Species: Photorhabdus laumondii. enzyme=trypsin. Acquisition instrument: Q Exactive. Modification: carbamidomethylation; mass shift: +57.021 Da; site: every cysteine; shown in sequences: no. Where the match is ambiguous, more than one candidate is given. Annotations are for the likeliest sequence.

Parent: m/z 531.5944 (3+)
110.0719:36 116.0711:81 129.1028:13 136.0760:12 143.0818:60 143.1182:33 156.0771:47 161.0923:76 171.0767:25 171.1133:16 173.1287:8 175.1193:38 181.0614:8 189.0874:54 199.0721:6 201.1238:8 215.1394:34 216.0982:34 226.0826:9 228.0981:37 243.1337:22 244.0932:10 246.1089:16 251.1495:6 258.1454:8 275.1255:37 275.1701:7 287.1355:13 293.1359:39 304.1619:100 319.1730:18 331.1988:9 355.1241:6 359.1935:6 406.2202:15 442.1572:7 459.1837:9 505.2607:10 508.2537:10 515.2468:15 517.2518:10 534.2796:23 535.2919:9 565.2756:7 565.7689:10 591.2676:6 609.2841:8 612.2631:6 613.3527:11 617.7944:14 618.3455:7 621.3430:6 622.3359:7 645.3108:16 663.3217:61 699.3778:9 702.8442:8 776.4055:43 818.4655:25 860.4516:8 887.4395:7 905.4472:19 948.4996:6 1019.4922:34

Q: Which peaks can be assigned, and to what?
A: 156.08 -> y1+ +H | 293.14 -> y2+ +H | 406.22 -> y3+ +I | 534.28 -> y4+ +Q | 663.32 -> y5+ +E | 776.41 -> y6+ +L | 905.45 -> y7+ +E | 1019.49 -> y8+ +N | 617.79 -> y10++ +SQ | 702.84 -> y12++ +GL | 189.09 -> b2+ +ST | 246.11 -> b3+ +G | 359.19 -> b4+ +L | 275.13 -> y2-H2O+ | 517.25 -> y4-NH3+ | 645.31 -> y5-H2O+ | 887.44 -> y7-H2O+ | 565.28 -> y9-H2O++ | 565.77 -> y9-NH3++ | 609.28 -> y10-NH3++ | 171.08 -> b2-H2O+ | 228.10 -> b3-H2O+ | 161.09 -> a2+ | 331.20 -> a4+ | 143.12 -> int(GL-CO) | 171.11 -> int(GL) | 173.13 -> int(LS-CO) | 201.12 -> int(LS) | 215.14 -> int(EL-CO) | 216.10 -> int(SQ) | 226.08 -> int(NE-H2O) | 243.13 -> int(EL) | 244.09 -> int(NE) | 251.15 -> int(IH) | 258.15 -> int(GLS) | 459.18 -> int(SQNE) | 508.25 -> int(EQIH) | 110.07 -> immonium H | 535.29 -> y4+ M+1

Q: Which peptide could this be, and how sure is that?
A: STGLSQNELEQIHH
How sure: 99%